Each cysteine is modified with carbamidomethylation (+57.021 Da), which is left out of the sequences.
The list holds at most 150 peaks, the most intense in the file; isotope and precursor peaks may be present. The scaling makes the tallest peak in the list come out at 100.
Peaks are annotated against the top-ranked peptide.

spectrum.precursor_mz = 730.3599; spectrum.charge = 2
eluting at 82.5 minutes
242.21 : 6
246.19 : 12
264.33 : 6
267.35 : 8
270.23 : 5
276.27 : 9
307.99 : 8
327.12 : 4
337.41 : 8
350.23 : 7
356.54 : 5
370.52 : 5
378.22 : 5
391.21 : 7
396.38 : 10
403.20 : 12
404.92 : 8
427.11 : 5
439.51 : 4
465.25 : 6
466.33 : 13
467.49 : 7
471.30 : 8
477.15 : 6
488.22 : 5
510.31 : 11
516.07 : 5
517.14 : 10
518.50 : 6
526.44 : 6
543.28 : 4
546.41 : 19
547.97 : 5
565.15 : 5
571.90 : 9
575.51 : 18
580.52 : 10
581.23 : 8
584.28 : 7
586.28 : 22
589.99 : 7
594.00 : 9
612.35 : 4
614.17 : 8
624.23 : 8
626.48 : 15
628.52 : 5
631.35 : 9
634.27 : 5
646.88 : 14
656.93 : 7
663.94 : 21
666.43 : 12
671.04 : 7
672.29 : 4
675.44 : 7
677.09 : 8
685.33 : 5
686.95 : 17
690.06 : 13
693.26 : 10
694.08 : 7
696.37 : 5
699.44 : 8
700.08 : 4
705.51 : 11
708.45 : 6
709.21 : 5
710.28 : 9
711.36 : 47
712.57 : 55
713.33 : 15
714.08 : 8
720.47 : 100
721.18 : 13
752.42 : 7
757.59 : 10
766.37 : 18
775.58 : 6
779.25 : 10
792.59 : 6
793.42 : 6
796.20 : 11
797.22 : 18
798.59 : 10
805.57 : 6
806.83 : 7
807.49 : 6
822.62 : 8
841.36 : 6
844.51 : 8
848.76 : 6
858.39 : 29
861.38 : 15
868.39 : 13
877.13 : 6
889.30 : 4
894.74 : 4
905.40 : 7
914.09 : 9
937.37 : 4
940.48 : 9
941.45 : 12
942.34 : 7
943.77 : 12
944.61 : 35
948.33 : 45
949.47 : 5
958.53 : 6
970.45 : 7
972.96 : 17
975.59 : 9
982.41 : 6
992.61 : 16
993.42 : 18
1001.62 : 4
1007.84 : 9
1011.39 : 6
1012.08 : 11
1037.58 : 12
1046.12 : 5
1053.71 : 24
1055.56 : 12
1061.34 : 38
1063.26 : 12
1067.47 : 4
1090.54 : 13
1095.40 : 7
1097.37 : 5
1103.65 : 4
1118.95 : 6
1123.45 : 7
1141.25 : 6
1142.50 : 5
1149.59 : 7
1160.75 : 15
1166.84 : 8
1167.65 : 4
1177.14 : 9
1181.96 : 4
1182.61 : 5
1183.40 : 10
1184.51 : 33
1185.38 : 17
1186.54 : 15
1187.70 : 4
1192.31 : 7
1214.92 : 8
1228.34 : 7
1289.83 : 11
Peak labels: {"246.19": "a2+", "403.20": "b3+", "488.22": "a4+", "581.23": "y5+", "594.00": "y10++", "710.28": "y6+", "861.38": "b7-H2O+", "944.61": "y8+", "992.61": "b8+"}
Call: CLELFSELAEDK[Label:13C(6)]
Posterior probability: 90%
PTMs: a heavy SILAC label on K12; Formula: C57[13C]6H100N14O23S; Precursor error: +3.1 ppm; Intensity explained: 8%; Bond coverage: 6 of 11; Source protein: Heat shock protein HSP 90-beta (Hsp90ab1, P11499); Position in protein: 412-423; Protein's organism: Mus musculus; Measured neutral mass: 1458.705 Da; Order not shown by the fragments: C1-L2, F5-S6, A9-K12

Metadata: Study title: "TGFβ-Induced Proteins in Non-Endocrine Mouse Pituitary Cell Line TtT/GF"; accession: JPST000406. Sample from Mus musculus. Experimental condition: strain: TtT/GF; material: cultured cells; silac mix: vehicle (light) and SB431542 TGFβ receptor I inhibitor (heavy); fraction: fraction 2. Digestion enzyme: trypsin. Spectra were acquired on LTQ Orbitrap. The fragment scans are low resolution (about ±0.5 m/z).